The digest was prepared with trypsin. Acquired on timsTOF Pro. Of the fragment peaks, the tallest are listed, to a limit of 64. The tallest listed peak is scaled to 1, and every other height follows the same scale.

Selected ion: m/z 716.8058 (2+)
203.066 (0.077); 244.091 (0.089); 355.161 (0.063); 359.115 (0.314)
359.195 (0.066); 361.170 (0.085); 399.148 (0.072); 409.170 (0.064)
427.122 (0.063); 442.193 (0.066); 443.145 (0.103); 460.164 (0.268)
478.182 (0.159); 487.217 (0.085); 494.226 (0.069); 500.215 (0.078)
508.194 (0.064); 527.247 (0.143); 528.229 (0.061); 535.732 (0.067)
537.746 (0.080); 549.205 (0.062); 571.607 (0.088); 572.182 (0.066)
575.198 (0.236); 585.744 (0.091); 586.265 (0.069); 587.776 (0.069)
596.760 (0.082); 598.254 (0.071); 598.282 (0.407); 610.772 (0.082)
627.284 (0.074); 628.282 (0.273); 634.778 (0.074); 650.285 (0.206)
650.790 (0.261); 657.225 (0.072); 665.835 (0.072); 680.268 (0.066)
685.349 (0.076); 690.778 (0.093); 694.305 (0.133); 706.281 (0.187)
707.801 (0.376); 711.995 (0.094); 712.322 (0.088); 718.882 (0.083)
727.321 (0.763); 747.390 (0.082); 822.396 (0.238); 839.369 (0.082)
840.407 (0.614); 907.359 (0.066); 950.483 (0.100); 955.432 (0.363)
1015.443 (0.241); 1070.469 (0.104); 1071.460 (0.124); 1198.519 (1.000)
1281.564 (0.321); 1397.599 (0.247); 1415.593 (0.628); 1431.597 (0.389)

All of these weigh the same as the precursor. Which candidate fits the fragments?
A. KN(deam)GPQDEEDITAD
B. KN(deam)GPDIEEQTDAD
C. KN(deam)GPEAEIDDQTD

Which one? C, KN(deam)GPEAEIDDQTD. Looking at matched b and y ions, we get 2 for A, 2 for B and 11 for C.

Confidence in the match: high
Marked peaks: {"244.091": "internal DQ", "355.161": "b7-H2O++", "399.148": "internal N(deam)GPE", "460.164": "y4-H2O+", "478.182": "y4+", "527.247": "b5+", "535.732": "b10++", "575.198": "y5-H2O+", "598.282": "b6+", "650.285": "b12++", "650.790": "b12++ isotope", "706.281": "y6+", "707.801": "prec-H2O++", "727.321": "b7+", "822.396": "b8-H2O+", "840.407": "b8+", "955.432": "b9+", "1070.469": "b10+", "1198.519": "b11+", "1281.564": "b12-H2O+"}